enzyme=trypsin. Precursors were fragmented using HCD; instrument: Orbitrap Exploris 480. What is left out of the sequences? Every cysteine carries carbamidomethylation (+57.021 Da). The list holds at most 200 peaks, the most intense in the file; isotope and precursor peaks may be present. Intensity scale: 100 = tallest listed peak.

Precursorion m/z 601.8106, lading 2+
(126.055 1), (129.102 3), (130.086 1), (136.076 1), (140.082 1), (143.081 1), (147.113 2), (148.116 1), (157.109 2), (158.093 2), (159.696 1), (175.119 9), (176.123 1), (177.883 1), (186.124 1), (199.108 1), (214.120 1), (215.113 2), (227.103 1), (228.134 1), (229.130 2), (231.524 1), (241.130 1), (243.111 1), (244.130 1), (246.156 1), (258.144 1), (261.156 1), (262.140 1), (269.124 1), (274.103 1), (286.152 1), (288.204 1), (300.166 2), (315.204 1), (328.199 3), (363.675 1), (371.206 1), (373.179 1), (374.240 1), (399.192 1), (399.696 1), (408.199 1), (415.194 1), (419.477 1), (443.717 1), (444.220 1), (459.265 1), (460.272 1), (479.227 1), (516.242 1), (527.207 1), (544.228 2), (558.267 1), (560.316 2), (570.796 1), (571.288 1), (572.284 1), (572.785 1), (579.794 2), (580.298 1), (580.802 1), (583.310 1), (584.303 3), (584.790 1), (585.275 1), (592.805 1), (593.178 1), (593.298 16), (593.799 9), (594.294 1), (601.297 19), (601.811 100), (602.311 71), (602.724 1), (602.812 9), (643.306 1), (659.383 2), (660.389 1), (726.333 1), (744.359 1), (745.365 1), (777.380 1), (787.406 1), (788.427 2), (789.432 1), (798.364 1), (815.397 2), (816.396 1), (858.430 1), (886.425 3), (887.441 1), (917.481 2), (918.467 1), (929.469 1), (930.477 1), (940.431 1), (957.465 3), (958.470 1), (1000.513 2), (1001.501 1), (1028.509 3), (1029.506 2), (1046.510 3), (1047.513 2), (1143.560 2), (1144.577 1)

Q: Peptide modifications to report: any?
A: No modifications to list.

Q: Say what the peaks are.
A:
175.119: y1+
246.156: y2+
459.265: y5+
560.316: y6+
659.383: y7+
788.427: y8+
1046.510: y10+
286.152: b2+
415.194: b3+
643.306: b5+
744.359: b6+
815.397: b7+
408.199: b7++
886.425: b8+
443.717: b8++
957.465: b9+
1028.509: b10+
157.109: y1-H2O+
158.093: y1-NH3+
229.130: y2-NH3+
300.166: y3-NH3+
371.206: y4-NH3+
269.124: b2-NH3+
527.207: b4-NH3+
363.675: b6-H2O++
798.364: b7-NH3+
399.192: b7-H2O++
940.431: b9-NH3+
858.430: a8+
929.469: a9+
1000.513: a10+
592.805: parent-H2O++
593.298: parent-NH3++
601.811: parent++
143.081: AA internal
214.120: AAA internal
244.130: TAA internal
176.123: y1+ iso1
399.696: b7-H2O++ iso1
444.220: b8++ iso1
460.272: y5+ iso1
593.799: parent-NH3++ iso1
602.311: parent++ iso1
602.812: parent++ iso2
660.389: y7+ iso1
745.365: b6+ iso1
789.432: y8+ iso1
816.396: b7+ iso1
930.477: a9+ iso1
958.470: b9+ iso1
1029.506: b10+ iso1
1047.513: y10+ iso1

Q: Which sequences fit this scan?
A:
* REEEVTAAAAR | 99%